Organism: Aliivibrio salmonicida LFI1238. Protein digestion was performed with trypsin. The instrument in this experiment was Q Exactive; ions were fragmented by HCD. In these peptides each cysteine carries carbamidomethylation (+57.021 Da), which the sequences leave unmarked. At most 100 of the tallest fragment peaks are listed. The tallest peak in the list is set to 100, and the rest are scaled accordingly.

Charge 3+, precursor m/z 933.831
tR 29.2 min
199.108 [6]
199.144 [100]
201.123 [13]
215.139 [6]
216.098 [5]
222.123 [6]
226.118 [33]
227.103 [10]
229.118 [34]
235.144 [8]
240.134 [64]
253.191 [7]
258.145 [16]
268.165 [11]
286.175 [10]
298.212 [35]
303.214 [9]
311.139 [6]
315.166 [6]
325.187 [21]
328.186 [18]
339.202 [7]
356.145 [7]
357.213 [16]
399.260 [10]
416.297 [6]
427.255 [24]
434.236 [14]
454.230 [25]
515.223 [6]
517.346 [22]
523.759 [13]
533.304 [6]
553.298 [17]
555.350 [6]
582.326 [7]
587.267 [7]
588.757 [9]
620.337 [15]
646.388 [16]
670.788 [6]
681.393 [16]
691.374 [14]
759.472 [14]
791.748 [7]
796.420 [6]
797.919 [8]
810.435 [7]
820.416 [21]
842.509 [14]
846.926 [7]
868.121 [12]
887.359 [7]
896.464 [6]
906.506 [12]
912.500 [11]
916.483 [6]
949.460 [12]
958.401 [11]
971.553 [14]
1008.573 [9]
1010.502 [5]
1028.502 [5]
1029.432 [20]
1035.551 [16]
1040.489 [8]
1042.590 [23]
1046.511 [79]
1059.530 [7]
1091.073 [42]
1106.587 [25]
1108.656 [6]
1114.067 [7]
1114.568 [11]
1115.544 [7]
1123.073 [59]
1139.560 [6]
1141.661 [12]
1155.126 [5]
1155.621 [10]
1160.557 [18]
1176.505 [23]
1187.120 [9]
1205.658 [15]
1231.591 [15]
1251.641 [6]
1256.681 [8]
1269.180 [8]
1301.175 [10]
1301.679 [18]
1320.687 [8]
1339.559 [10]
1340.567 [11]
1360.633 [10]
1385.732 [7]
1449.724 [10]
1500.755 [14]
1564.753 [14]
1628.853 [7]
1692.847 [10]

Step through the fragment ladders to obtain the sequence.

Precursor m/z 933.831, charge 3+, neutral mass 2798.471 Da.

y-ion ladder, read starting at the C-terminus, from H2O plus a proton (19.018):
y2 303.214: +284.196 = possibly K + R
y3 416.297: +113.083 = L/I
y4 517.346: +101.049 = T
y5 646.388: +129.042 = E
y6 759.472: +113.084 = L/I
y7 906.506: +147.034 = M(+15.99)
y8 1035.551: +129.045 = E
y9 1106.587: +71.036 = A
y10 1205.658: +99.071 = V
y11 1320.687: +115.029 = D
y12 1449.724: +129.037 = E
y13 1564.753: +115.029 = D
y14 1692.847: +128.094 = K
From the final y ion to the full peptide (MH+): 1106.63 = a gap that this step does not resolve

b ladder (N-terminus first), start = proton (1.007):
b2 199.144: +198.137 = a mass that would fit V + V
b3 298.212: +99.068 = V
b4 427.255: +129.043 = E
b5 555.350: +128.095 = K
b 1008.573: +453.223 = a gap that this step does not resolve

Between the cleavages of b 1008.573 and y 1692.847, by the precursor mass: 99.07 = V

So far the sequence reads <gap 198.137>VEK<gap 453.223>VKDEDVAEM[+15.9949]LETL<gap 284.196>, with masses in place of the unread parts. L = Leu or Ile.

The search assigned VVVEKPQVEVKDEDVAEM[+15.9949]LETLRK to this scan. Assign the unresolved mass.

VV accounts for the 198.137 gap (calc. 198.137).
PQVE accounts for the 453.223 gap (calc. 453.222).
RK accounts for the 284.196 gap (calc. 284.196).
Calculated mass 2798.474 Da; observed 2798.471 Da.

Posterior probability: 0.99
Peak labels: {"199.14": "b2", "1123.07": "y19^2", "1091.07": "y19-CH4SO^2", "298.21": "b3", "454.23": "internal-PQVE", "1106.59": "y9", "427.26": "b4", "1042.59": "y9-CH4SO", "517.35": "y4", "325.19": "internal-PQV", "328.19": "internal-VVE", "1301.68": "y22^2 13C", "553.30": "internal-PQVEV", "646.39": "y5", "681.39": "internal-PQVEVK", "1035.55": "y8", "357.21": "internal-VEK", "1205.66": "y10", "1500.76": "y13-CH4SO", "842.51": "y7-CH4SO", "971.55": "y8-CH4SO", "759.47": "y6", "1564.75": "y13", "1141.66": "y10-CH4SO", "906.51": "y7", "1114.57": "y19-NH3^2", "912.50": "p-CH4SO^3", "1692.85": "y14", "1155.62": "y20-CH4SO^2 13C", "399.26": "a4", "1301.18": "y22^2", "1449.72": "y12", "1187.12": "y20^2", "303.21": "y2", "1008.57": "b9", "1269.18": "y22-CH4SO^2", "797.92": "b14^2", "1256.68": "y11-CH4SO", "1320.69": "y11", "1114.07": "y19-H2O^2", "1385.73": "y12-CH4SO", "1628.85": "y14-CH4SO", "339.20": "internal-VEK-H2O", "846.93": "y14^2", "1251.64": "y21^2", "555.35": "b5", "896.46": "y15^2", "416.30": "y3", "1155.13": "y20-CH4SO^2"}
Another precursor seems to contribute: YGENSHQAAAFYVEANPEEASVSTAR [z=3] - y4 434.24, y5 533.30, y6 620.34, y7 691.37, y8 820.42, b8 887.36, y9 949.46, b9 958.40, b10 1029.43, y10 1046.51, y11 1160.56, b11 1176.51, y12 1231.59, y13 1360.63